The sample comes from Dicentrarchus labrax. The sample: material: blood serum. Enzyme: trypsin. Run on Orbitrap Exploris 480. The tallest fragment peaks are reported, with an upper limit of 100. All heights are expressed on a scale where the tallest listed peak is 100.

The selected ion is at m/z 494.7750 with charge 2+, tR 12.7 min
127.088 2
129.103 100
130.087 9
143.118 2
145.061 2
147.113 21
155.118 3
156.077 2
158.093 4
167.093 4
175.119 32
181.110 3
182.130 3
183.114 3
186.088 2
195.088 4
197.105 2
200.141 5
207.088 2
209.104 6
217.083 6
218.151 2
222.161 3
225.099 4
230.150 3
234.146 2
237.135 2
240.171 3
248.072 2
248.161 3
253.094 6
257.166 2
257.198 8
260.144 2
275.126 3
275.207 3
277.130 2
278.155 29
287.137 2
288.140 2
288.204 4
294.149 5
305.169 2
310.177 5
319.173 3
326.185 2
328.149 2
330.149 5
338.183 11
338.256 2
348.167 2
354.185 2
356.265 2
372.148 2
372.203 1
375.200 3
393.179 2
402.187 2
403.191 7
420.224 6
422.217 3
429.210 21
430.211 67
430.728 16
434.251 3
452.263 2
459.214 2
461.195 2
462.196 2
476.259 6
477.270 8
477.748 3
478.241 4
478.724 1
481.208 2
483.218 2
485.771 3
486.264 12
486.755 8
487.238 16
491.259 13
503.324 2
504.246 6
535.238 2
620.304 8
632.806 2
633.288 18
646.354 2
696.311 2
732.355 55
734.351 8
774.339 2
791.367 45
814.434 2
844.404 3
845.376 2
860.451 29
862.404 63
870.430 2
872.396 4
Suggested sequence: KKVEEAER [very strong]
PTMs: none
Chemical formula: C41H73N13O15
Theoretical neutral mass: 987.5349 Da
Protein match: C1q domain-containing protein (LOC127369262, A0A8C4H1B5)
Position in protein: 106-113
Species: Dicentrarchus labrax
Precursor neutral mass: 987.535 Da
Stretches of unproven order: A6-E7
Interpreted peaks: 158.093 = y1-NH3; 175.119 = y1; 240.171 = b2-NH3; 257.198 = b2; 287.137 = y2-NH3; 338.256 = b3-H2O; 356.265 = b3; 375.200 = y3; 422.217 = y7-NH3 2+; 430.728 = y7 2+; 485.771 = precursor-H2O 2+; 486.264 = precursor-NH3 2+; 504.246 = y4; 633.288 = y5; 732.355 = y6; 814.434 = b7; 860.451 = y7
Likely also present: KAGNEATSGR, 2+, precursor 495.75. Ions: 200.141 = b2; 319.173 = y3; 420.224 = y4; 491.259 = y5; 620.304 = y6; 791.367 = y8; 862.404 = y9